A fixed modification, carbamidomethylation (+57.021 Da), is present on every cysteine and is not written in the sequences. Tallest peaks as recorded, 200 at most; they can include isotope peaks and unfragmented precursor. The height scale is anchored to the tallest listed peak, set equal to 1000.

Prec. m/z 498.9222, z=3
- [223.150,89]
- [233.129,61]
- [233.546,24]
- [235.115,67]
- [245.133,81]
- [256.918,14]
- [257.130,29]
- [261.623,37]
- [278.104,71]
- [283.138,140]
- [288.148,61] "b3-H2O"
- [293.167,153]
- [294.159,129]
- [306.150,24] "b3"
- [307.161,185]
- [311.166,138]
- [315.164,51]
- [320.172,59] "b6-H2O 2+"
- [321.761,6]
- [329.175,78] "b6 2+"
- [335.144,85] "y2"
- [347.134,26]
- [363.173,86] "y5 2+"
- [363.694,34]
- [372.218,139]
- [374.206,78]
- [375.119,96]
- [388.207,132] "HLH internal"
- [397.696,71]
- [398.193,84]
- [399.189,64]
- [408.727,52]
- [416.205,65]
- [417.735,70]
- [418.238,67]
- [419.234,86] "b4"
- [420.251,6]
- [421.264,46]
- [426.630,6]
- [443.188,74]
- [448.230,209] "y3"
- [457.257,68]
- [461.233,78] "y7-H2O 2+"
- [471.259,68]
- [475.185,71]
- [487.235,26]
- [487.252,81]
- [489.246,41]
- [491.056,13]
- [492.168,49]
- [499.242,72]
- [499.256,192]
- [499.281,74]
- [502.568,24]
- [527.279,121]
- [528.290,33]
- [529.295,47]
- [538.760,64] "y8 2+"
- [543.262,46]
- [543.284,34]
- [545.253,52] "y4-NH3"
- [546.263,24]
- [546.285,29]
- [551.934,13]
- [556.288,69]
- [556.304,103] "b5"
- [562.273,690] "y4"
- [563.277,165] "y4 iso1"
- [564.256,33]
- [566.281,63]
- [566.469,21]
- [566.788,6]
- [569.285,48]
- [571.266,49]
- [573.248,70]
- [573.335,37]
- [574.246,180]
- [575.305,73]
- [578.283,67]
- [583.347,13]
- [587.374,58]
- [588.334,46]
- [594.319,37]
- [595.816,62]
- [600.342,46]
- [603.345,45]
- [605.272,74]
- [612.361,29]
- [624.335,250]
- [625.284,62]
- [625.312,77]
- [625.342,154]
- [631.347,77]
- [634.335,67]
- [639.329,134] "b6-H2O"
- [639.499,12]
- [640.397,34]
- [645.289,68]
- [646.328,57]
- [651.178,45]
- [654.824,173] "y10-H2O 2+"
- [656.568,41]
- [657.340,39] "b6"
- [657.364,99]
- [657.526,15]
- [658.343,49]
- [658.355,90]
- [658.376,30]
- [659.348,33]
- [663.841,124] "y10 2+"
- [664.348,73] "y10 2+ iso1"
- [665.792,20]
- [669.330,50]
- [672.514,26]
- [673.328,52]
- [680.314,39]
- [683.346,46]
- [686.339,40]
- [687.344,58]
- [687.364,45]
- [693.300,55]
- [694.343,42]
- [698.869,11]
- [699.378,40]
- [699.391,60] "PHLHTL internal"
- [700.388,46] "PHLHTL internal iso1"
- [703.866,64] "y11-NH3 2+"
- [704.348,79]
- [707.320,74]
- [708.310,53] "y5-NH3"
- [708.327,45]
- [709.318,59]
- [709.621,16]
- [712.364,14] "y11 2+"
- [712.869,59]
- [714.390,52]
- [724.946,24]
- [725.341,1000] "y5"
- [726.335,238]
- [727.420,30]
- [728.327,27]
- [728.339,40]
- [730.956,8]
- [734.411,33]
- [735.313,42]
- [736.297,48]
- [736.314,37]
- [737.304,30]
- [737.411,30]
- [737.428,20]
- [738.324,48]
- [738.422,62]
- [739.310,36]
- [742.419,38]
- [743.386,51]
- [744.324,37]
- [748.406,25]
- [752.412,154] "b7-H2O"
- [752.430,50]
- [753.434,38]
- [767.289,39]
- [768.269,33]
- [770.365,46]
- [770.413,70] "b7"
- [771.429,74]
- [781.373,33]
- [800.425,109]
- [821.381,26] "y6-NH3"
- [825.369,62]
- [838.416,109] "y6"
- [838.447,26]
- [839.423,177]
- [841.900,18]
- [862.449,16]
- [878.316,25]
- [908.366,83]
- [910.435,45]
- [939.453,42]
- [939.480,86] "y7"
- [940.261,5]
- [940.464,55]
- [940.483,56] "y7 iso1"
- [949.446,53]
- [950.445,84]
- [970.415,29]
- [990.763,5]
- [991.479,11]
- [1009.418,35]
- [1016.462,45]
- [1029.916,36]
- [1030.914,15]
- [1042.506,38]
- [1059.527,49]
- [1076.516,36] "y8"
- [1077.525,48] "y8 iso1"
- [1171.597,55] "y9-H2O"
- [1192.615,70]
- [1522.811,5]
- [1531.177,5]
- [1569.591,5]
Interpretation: APHLHTLYNICR, 99%
Molecular formula: C66H103N21O17S
Precursor mass error: -7.6 ppm
Explained intensity: 33%
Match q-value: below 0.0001
Residues whose order the peaks leave open: C11-R12
Further peaks fit a co-eluting peptide: YPIPPPDAK/2 at m/z 499.27, with b3 374.21, b4 471.26, y5 527.28, y6 624.34, y7 737.41

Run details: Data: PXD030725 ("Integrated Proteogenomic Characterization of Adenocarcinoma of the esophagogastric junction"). Origin (species): Homo sapiens. Conditions of this sample: material: esophagogastric junction tissue. For digestion, trypsin was used. Mass spectrometer: autoflex.